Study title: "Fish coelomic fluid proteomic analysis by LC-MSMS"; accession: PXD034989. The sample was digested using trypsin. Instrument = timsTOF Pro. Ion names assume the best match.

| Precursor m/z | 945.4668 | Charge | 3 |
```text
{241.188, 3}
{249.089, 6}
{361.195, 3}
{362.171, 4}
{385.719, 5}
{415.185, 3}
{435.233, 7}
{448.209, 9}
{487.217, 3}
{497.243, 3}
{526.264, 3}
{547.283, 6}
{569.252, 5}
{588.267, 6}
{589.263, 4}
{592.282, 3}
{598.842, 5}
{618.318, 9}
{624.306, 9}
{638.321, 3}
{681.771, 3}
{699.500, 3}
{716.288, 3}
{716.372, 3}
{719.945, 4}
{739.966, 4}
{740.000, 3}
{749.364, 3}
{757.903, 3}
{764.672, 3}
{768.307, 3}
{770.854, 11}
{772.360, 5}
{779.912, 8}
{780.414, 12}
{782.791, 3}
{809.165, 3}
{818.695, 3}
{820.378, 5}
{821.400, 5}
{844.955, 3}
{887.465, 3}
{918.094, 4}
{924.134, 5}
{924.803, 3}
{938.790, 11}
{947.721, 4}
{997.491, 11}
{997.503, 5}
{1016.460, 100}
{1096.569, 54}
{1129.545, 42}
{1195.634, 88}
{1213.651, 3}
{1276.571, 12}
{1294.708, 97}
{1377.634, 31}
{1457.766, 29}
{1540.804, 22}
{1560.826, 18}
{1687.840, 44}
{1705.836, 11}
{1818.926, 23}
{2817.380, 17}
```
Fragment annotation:
mz,ion
448.209,y4
547.283,y5
618.318,y6
1016.460,y10
1129.545,y11
1276.571,y12
1377.634,y13
770.854,y14++
820.378,y15++
487.217,b4
588.267,b5
997.503,b9
1096.569,b10
1195.634,b11
1294.708,b12
1457.766,b13
1705.836,b15
1818.926,b16
1540.804,b14-H2O
1687.840,b15-H2O
924.134,precursor-CH4SO+++
249.089,internal-TM(ox)
362.171,internal-TM(ox)L
569.252,internal-PDGEAV
Shortlist: {"M(ox)PELTPLAQVVVYTM(ox)LPDGEAVADSR": 0.99}
Elemental formula: C123H200N30O42S2
Error: -3.2 ppm
Explained intensity: 76%
Bonds covered: 13 of 25
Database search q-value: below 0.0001
Precursor neutral mass: 2833.379 Da
Order not fixed by the main ion series: M1-L4, P6-Q9, P17-E20, A23-R26